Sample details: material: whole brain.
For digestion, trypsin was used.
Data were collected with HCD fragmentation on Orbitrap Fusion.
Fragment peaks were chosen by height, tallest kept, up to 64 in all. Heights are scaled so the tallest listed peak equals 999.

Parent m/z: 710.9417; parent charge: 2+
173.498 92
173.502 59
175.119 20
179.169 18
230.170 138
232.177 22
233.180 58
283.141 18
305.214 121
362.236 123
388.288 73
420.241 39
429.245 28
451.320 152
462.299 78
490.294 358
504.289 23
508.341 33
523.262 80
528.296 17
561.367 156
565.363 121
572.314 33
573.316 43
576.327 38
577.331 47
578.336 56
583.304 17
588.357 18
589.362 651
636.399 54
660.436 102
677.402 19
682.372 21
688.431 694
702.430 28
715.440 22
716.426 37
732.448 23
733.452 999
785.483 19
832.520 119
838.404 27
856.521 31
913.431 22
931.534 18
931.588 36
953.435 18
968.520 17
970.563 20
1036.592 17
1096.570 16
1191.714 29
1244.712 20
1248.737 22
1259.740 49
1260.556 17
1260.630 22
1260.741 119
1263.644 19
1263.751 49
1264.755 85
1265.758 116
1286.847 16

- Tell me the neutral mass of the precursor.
  Taking the proton mass 1.00728 off the m/z and then multiplying by 2 gives 1419.869 Da.

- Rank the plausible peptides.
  {"[TMTpro]-GQVVPANK[TMTpro]": "secure"}

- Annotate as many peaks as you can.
  internal PAN 283.141
whole tag 305.214
b1 362.236
y1 451.320
a2 462.299
b2 490.294
a3 561.367
y2 565.363
b3 589.362
y3 636.399
a4 660.436
b4 688.431
parent-NH3^2 702.430
y4-H2O 715.440
y4-NH3 716.426
y4 733.452
b5 785.483
y5 832.520
b6 856.521
y6 931.588
b7 970.563